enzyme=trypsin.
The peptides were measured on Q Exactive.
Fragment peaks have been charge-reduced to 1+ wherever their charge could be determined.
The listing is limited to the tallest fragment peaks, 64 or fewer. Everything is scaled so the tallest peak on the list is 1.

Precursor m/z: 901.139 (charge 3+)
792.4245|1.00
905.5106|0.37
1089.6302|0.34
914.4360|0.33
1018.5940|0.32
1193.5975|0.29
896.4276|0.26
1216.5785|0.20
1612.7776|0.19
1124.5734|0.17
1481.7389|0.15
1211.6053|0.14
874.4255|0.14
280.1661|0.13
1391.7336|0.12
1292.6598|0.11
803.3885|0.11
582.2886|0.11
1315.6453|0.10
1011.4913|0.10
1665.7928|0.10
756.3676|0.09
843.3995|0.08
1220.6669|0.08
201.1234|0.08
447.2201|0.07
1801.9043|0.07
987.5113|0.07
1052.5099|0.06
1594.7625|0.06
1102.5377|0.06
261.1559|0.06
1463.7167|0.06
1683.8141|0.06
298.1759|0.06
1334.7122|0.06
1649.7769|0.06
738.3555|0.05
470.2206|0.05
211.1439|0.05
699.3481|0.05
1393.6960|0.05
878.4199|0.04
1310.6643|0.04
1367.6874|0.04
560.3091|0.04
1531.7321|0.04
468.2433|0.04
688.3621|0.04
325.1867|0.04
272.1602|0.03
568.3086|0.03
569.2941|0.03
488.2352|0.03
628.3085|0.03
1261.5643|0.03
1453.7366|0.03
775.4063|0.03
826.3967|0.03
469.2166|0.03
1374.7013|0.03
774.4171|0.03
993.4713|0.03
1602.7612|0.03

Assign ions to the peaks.
y4+ (468.2433), y5+ +N (582.2886), y7+ +PL (792.4245), y8+ +L (905.5106), y9+ +L (1018.5940), y10+ +A (1089.6302), y11+ +M (1220.6669), y12+ +N (1334.7122), y13+ +G (1391.7336), b4+ (469.2166), b7+ +SSL (756.3676), b8+ +S (843.3995), b9+ +A (914.4360), b10+ +P (1011.4913), b11+ +L (1124.5734), b12+ +S (1211.6053), b13+ +V (1310.6643), b14+ +G (1367.6874), b15+ +N (1481.7389), b16+ +M (1612.7776), b17+ +A (1683.8141), y7-H2O+ (774.4171), y13-NH3+ (1374.7013), b7-H2O+ (738.3555), b9-H2O+ (896.4276), b10-H2O+ (993.4713), b12-H2O+ (1193.5975), b13-H2O+ (1292.6598), b15-H2O+ (1463.7167), b16-H2O+ (1594.7625), b17-H2O+ (1665.7928), a15+ (1453.7366), int SL (201.1234), int PL (211.1439), int LSA (272.1602), int PLS-H2O (280.1661), int PLS (298.1759), int PLN (325.1867), int PLSVGN (568.3086)

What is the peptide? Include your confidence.
PAYHSSLSAPLSVGNMALLPLNSSFK
Reliability: high